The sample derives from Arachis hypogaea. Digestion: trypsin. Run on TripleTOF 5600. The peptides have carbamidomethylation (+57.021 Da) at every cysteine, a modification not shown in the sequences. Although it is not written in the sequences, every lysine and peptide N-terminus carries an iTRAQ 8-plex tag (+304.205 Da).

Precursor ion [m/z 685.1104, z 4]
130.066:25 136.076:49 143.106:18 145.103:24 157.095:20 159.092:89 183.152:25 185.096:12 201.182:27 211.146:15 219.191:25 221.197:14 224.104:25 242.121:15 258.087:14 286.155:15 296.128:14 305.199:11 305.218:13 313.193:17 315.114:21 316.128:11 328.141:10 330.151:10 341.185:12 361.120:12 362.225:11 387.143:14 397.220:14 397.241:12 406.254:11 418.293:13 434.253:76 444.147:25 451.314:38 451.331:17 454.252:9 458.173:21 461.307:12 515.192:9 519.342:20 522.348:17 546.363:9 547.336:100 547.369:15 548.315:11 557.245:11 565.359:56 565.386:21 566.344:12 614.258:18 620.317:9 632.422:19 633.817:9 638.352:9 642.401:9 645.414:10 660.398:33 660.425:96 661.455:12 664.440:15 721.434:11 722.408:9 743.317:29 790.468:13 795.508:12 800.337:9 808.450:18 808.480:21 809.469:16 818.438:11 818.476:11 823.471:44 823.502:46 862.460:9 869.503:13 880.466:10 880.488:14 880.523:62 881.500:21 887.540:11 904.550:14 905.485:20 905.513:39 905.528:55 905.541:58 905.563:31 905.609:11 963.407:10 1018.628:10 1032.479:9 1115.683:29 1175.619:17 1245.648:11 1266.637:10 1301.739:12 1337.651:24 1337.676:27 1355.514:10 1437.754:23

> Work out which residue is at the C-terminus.
Lysine [K].

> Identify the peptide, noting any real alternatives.
EILYGPCEAVWPLPSGVNK
Estimated probability: 0.99

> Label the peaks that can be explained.
imm(Y) (136.076), imm(W) (159.092), int(PL-CO) (183.152), int(PL) (211.146), int(VW) (286.155), int(GPC) (315.114), int(PSGV) (341.185), int(CEA) (361.120), a1 (406.254), b1 (434.253), y1 (451.314), int(PCEA) (458.173), a2 (519.342), b2 (547.336), y2 (565.359), a3 (632.422), b3-H2O (642.401), b3 (660.425), y3 (664.440), int(PCEAVW) (743.317), y5-H2O (790.468), y5 (808.480), b4 (823.471), b5 (880.523), y6-H2O (887.540), y6 (905.541), y7 (1018.628), y8 (1115.683), b8 (1266.637), y9 (1301.739), b9 (1337.676)

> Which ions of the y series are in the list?
y1, y2, y3, y5, y6, y7, y8 and y9.

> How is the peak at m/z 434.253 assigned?
At m/z 434.253 the ion is b1, which denotes the first residue (E), charge 1+.